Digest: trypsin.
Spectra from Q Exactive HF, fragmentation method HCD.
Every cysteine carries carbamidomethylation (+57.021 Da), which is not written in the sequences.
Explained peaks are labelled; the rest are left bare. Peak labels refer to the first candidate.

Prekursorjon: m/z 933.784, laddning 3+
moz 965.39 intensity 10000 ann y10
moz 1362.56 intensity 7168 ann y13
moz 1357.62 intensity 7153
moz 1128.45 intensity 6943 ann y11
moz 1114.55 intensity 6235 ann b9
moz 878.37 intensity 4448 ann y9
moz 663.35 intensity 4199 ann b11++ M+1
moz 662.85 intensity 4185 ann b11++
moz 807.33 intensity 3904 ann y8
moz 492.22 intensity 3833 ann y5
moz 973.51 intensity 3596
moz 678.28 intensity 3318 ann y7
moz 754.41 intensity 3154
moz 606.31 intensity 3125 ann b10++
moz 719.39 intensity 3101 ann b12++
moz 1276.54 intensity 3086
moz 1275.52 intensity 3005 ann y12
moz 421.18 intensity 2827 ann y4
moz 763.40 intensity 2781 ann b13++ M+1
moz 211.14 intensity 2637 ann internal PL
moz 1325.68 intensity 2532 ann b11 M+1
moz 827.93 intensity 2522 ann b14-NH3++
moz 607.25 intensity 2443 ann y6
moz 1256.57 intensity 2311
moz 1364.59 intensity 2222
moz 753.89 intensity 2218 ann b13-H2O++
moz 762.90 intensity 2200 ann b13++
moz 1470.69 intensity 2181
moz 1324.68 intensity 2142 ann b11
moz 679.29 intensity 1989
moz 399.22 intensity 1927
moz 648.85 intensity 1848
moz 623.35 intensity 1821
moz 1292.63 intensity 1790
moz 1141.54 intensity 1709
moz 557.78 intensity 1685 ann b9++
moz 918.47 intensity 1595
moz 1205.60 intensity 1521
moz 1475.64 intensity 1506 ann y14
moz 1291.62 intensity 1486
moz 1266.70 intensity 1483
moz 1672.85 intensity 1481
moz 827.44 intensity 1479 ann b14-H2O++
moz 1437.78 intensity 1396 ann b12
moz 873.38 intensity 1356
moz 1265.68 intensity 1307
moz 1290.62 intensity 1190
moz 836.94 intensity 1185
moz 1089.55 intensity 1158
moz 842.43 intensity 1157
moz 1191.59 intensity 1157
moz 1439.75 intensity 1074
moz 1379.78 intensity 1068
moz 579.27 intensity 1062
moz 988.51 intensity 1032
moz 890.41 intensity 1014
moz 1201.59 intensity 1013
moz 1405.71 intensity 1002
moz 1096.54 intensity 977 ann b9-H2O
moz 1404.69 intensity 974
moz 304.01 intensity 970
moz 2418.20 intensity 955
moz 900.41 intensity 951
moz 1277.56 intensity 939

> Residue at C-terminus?
Lysine (K)

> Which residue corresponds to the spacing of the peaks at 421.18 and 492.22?
With a residue mass of 71.04, alanine (A) matches the gap of 71.04.

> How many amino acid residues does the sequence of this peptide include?
A total of 25 residues.

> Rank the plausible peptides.
LKVYHDQTEPLISFYSAEADAGGCK
Estimated probability: 99%

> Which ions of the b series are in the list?
b9, b10, b11, b12 and b13.

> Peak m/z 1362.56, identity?
What appears at m/z 1362.56 is y13, namely the last 13 residues (SFYSAEADAGGCK), charge 1+.

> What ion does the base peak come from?
The peak at m/z 965.39 comes from y10, that is, the last 10 residues (SAEADAGGCK), charge 1+.

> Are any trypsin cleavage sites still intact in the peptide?
1, on the C-terminal side of K2.